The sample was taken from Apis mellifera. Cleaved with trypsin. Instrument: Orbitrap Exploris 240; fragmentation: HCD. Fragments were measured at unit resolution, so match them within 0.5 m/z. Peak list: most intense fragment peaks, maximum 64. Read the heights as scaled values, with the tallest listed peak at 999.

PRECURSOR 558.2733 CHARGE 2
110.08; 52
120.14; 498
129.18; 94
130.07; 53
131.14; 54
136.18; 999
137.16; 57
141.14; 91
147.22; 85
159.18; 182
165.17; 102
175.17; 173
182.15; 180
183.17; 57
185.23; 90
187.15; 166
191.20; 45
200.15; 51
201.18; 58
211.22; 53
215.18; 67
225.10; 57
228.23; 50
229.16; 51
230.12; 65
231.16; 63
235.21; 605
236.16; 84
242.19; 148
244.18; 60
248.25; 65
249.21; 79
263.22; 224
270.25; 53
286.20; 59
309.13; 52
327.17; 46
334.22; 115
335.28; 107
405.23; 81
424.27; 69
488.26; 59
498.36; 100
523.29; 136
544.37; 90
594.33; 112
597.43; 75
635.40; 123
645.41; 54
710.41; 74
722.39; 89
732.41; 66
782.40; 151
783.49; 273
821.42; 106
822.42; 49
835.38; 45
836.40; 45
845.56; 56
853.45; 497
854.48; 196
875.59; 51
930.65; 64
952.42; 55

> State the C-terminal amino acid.
The residue is arginine (R).

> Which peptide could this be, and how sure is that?
1. YVAFTETER | confident, 99%

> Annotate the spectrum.
120.14 imm. F, 175.17 y1, 235.21 a2, 263.22 b2, 286.20 y2-H2O, 334.22 b3, 405.23 y3, 635.40 y5, 782.40 y6, 835.38 y7-H2O, 853.45 y7, 854.48 y7 iso1, 952.42 y8

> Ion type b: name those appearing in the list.
b2 and b3.

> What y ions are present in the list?
y1, y3, y5, y6, y7 and y8.

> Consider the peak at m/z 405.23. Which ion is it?
Peak m/z 405.23 -> y3: the last 3 residues (TER), charge 1+.